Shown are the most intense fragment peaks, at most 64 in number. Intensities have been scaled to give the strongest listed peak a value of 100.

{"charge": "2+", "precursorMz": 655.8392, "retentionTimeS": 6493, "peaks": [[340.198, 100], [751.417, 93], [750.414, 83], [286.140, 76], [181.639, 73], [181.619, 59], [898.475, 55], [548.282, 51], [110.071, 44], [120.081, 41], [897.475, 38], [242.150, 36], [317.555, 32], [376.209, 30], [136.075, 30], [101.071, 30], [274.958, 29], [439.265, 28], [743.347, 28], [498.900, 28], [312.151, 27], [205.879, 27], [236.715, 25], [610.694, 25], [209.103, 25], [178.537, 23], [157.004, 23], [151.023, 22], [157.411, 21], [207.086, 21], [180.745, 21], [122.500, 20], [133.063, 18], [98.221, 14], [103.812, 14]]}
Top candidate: DGIQFPDVVHAL
Match probability: 90%
Molecular formula: C60H91N15O18; Intensity explained: 37%; Cleavages seen: 5 of 11; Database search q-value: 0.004; Observed mass: 1309.664 Da; Peptide ends: one end was not made by the enzyme; Residues whose order the peaks leave open: D1-I3, P6-V8, H10-L12
Fragment matches:
  101.071 immonium Q
  110.071 immonium H
  120.081 immonium F
  286.140 b3
  340.198 y3
  439.265 y4
  548.282 PDVVH internal
  750.414 y7
  897.475 y8

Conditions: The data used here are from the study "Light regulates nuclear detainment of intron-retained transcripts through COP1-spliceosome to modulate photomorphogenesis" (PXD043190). The sample derives from Arabidopsis thaliana. Recorded for this sample: genotype: DCS1 overexpression (YFP tag); treatment: immunoprecipitation bait DCS1 (YFP tag). Proteolytic enzyme: trypsin. Instrument: Orbitrap Fusion, HCD.